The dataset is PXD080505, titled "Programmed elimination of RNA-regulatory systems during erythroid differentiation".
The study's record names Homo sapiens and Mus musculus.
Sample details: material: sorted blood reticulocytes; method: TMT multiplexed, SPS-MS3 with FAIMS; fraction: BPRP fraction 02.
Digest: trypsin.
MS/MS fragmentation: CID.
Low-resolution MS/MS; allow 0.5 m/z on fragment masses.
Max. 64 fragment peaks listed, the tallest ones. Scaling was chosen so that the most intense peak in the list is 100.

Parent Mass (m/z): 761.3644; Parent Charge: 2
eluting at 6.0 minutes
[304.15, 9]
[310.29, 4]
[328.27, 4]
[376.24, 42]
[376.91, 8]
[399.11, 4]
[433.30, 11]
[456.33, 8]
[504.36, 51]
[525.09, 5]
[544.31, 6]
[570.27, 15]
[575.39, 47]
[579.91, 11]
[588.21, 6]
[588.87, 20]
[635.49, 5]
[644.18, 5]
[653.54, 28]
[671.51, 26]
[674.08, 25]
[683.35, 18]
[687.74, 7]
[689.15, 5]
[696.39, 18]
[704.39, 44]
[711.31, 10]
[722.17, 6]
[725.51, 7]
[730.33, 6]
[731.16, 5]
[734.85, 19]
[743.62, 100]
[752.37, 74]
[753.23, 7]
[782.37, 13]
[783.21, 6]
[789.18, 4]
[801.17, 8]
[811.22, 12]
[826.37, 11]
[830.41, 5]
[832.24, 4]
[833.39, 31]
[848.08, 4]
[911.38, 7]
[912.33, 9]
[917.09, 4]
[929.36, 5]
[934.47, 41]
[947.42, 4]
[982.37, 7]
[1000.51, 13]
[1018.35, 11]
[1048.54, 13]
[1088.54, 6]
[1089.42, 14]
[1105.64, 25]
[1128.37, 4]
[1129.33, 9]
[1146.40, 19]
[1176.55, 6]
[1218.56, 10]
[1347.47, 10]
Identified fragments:
ion	m/z
y1 +K[TMT6plex]	376.24
y2 +Q	504.36
y3 +A	575.39
y4 +E	704.39
y5 +E	833.39
y6 +T	934.47
y7 +N	1048.54
y8 +G	1105.64
y9 +A	1176.55
y9++	588.87
y10++ +E	653.54
b6	588.21
b7 +T	689.15
b9 +EE	947.42
b10 +A	1018.35
b11 +Q	1146.40
y8-NH3	1088.54
y8-H2O++	544.31
y9-H2O++	579.91
b4-H2O	399.11
b6-H2O	570.27
b8-NH3	801.17
b9-H2O	929.36
b11-H2O	1128.37
b11-NH3	1129.33
parent-H2O++	752.37
What it could be:
- ESEAGNTEEAQK[TMT6plex], confident, 99%
PTMs: a TMT 6/10/11-plex tag on K12
Elemental formula: C58[13C]4H101N16[15N]O27
Theoretical neutral mass: 1520.7157 Da
Precursor mass error: -1.0 ppm
Matched intensity: 55%
Precursor neutral mass: 1520.714 Da
Order not shown by the fragments: E1-S2